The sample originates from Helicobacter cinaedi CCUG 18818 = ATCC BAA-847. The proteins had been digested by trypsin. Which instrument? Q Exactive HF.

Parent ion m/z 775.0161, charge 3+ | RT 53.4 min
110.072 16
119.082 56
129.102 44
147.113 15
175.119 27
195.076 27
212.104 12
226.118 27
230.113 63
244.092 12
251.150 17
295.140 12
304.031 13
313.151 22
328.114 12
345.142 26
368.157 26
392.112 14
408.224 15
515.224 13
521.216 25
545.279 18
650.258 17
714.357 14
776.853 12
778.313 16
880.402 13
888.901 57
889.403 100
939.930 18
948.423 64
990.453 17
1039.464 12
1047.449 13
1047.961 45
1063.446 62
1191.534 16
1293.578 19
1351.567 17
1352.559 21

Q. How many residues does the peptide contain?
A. It has 20 residues.

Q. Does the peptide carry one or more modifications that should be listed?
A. Yes. Present: carbamidomethylation on C10, deamidation on N12 and carbamidomethylation on C18.

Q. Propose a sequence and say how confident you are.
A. TQDTTPQSLC(+57.02)KN(+0.98)GIQEAC(+57.02)DR, probability 99%

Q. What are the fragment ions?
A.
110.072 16 unassigned
119.082 56 unassigned
129.102 44 unassigned
147.113 15 unassigned
175.119 27 y1
195.076 27 unassigned
212.104 12 b2-18
226.118 27 internal PQ
230.113 63 b2
244.092 12 internal QD
251.150 17 unassigned
295.140 12 internal PQS-18
304.031 13 unassigned
313.151 22 internal PQS
328.114 12 b3-17
345.142 26 b3
368.157 26 unassigned
392.112 14 unassigned
408.224 15 unassigned
515.224 13 unassigned
521.216 25 y4
545.279 18 unassigned
650.258 17 y5
714.357 14 internal PQSLC(+57.02)K
776.853 12 unassigned
778.313 16 y6
880.402 13 y15-17^2
888.901 57 y15^2
889.403 100 y15^2+i
939.930 18 unassigned
948.423 64 y8
990.453 17 unassigned
1039.464 12 unassigned
1047.449 13 y18^2
1047.961 45 unassigned
1063.446 62 y9
1191.534 16 y10
1293.578 19 unassigned
1351.567 17 y11
1352.559 21 y11+i

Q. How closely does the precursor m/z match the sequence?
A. m/z (calc) = 775.0145; error = +2.1 ppm.

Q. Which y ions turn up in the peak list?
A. y1, y4, y5, y6, y8, y9, y10, y11, y15 and y18.

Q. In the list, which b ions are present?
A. b2 and b3.

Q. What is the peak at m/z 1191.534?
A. The peak at m/z 1191.534 is y10: the last 10 residues (KNGIQEACDR), charge 1+.